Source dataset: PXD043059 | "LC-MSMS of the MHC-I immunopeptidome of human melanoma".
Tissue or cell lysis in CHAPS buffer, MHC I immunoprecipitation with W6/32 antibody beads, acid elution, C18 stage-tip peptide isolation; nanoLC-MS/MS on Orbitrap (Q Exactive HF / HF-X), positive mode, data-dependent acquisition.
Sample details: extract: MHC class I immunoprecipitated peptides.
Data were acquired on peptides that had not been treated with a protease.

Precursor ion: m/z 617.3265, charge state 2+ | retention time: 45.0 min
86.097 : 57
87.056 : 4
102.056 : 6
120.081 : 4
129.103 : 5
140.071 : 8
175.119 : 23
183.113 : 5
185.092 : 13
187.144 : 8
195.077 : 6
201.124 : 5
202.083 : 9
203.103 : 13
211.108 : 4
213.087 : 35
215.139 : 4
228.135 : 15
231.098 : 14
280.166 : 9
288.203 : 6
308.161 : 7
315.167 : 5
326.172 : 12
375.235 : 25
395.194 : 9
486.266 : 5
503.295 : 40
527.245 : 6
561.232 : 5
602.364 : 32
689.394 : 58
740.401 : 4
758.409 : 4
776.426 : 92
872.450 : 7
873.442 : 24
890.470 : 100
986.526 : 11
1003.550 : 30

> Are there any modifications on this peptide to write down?
No, none.

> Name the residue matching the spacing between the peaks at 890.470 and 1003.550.
Subtraction gives 113.080, which matches the residue mass of leucine or isoleucine (L/I) (113.084).

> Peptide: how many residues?
A total of 11 residues.

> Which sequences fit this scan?
ETLNSSVQSIR
ID confidence: secure
Runners-up: n/a

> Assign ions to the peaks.
86.097 [immonium L/I] | 87.056 [immonium N] | 102.056 [a1] | 175.119 [y1] | 183.113 [int(SI-H2O)] | 187.144 [int(TL-CO)] | 201.124 [int(SI)] | 202.083 [int(NS)] | 203.103 [a2] | 213.087 [b2-H2O] | 215.139 [int(TL)] | 228.135 [int(LN)] | 231.098 [b2] | 288.203 [y2] | 315.167 [int(LNS)] | 326.172 [b3-H2O] | 375.235 [y3] | 486.266 [y4-NH3] | 503.295 [y4] | 527.245 [b5-H2O] | 602.364 [y5] | 689.394 [y6] | 758.409 [y7-H2O] | 776.426 [y7] | 873.442 [y8-NH3] | 890.470 [y8] | 986.526 [y9-NH3] | 1003.550 [y9]

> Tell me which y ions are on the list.
y1, y2, y3, y4, y5, y6, y7, y8 and y9.

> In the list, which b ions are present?
b2.

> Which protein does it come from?
ETS-related transcription factor Elf-1 (ELF1, P32519), residues 409 to 419.

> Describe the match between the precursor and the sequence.
The calculated m/z equals 617.3253; accordingly, the error equals +1.9 ppm.